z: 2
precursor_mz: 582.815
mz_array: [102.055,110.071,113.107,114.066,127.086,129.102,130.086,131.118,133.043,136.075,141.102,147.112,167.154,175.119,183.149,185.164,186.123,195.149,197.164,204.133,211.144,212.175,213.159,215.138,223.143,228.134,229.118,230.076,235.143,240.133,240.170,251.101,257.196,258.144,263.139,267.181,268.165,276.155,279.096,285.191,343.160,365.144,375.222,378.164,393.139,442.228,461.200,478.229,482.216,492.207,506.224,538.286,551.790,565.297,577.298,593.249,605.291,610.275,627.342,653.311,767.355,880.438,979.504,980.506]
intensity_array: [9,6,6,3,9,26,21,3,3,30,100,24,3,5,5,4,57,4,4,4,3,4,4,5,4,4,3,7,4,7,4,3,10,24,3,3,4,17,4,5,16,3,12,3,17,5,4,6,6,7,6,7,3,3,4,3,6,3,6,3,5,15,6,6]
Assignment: (cam)-KVINDYVEK
Match confidence: 75%
Runners-up: K(cam)VINDYVEK (confidence 15%)
The doubt is over which residue is modified.
Observed mass: 1163.615 Da
Matched peaks, taking the likeliest candidate: {"147.112": "y1", "276.155": "y2", "375.222": "y3", "538.286": "y4", "653.311": "y5", "767.355": "y6", "880.438": "y7", "979.504": "y8", "186.123": "b1", "285.191": "b2", "627.342": "b5", "129.102": "y1-H2O", "130.086": "y1-NH3", "258.144": "y2-H2O", "267.181": "b2-H2O", "268.165": "b2-NH3", "257.196": "a2", "185.164": "int(VI-CO)", "213.159": "int(VI)", "228.134": "int(IN)", "229.118": "int(VE)", "230.076": "int(ND)", "235.143": "int(YV-CO)", "251.101": "int(DY-CO)", "263.139": "int(YV)", "279.096": "int(DY)", "343.160": "int(IND)", "378.164": "int(DYV)", "393.139": "int(NDY)", "442.228": "int(VIND)", "492.207": "int(NDYV)", "506.224": "int(INDY)", "102.055": "imm E", "136.075": "imm Y", "980.506": "y8 isotope"}

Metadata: The biological material was derived from Rattus norvegicus. Scent marks, urine or clitoral gland extracts diluted in 25 mM ammonium bicarbonate, in-solution trypsin digestion; nanoLC C18 (50 cm) 3-40% acetonitrile gradient, Q Exactive or Q Exactive HF, DDA top-10 HCD, label-free quantification. Proteins were digested with trypsin.